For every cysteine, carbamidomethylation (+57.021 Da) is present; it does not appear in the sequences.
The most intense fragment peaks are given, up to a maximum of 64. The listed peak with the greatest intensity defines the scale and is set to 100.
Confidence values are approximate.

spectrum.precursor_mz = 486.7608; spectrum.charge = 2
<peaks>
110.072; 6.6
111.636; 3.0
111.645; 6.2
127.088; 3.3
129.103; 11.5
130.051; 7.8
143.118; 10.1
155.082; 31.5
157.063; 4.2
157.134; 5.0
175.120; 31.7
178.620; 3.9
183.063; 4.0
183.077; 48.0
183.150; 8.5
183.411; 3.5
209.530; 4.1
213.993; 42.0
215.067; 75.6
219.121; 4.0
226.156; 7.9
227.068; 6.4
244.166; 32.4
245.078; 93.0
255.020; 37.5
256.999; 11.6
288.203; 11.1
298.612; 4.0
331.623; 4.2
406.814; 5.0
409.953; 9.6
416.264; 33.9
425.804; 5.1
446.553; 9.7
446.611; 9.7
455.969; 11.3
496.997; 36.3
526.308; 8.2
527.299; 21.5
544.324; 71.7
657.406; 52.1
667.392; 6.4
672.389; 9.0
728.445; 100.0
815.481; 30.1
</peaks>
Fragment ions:
130.051	a1
175.120	y1
227.068	b2-H2O
245.078	b2
288.203	y2
416.264	y3
526.308	y4-H2O
527.299	y4-NH3
544.324	y4
657.406	y5
728.445	y6
815.481	y7
ID: (+42.01)-DSALQQLR - secure, 99%
Mods: acetylation on the N-terminus
Molecular formula: C40H69N13O15
Calculated monoisotopic mass: 971.5036 Da
Intensity explained: 50%
Backbone bonds with an ion: 7 of 7
Source protein: Centrosomal protein of 85 kDa (CEP85, Q6P2H3)
Position in protein: 622-629
Protein's organism: Homo sapiens
Observed mass: 971.507 Da

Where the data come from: The sample is from Homo sapiens. Digest: trypsin. MS/MS fragmentation: HCD.